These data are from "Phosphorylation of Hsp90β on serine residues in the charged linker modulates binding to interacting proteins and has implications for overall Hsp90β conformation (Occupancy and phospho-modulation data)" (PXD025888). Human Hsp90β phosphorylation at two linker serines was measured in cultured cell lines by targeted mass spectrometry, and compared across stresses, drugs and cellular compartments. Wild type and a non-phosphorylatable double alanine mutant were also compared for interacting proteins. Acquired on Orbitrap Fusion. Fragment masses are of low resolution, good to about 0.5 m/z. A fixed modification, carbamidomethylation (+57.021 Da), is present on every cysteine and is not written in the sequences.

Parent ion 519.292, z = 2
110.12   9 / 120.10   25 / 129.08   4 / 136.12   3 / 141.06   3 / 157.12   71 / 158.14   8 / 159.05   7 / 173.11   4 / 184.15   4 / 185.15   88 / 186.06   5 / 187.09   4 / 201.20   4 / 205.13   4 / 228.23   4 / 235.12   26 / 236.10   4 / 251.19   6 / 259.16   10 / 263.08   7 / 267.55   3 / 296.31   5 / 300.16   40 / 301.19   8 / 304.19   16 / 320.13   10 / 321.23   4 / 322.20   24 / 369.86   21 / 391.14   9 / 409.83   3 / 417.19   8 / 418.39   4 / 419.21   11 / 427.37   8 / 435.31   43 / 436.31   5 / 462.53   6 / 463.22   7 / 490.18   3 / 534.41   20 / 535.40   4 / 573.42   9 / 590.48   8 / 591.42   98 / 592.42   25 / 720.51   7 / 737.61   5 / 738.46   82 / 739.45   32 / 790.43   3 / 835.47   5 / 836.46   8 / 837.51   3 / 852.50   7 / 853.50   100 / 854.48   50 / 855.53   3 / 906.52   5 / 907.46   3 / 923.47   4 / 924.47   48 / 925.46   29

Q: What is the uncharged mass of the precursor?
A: The calculation (m/z − 1.00728) × 2 returns 1036.569 Da.

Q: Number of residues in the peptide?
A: Peptide length = 9 residues.

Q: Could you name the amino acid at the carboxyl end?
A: That is arginine (R).

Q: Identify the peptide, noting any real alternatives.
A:
#1 LADFGVLHR[Label:13C(6)15N(4)] - confident

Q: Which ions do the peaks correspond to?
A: {"110.12": "imm H", "120.10": "imm F", "157.12": "a2", "185.15": "y1 or b2", "296.31": "y5^2", "300.16": "b3", "304.19": "y2-H2O", "322.20": "y2", "369.86": "y6^2", "417.19": "y3-H2O", "419.21": "a4", "435.31": "y3", "436.31": "y3 M+1", "534.41": "y4", "535.40": "y4 M+1", "573.42": "y5-H2O", "591.42": "y5", "592.42": "y5 M+1", "738.46": "y6", "739.45": "y6 M+1", "853.50": "y7", "854.48": "y7 M+1", "906.52": "y8-H2O", "924.47": "y8", "925.46": "y8 M+1"}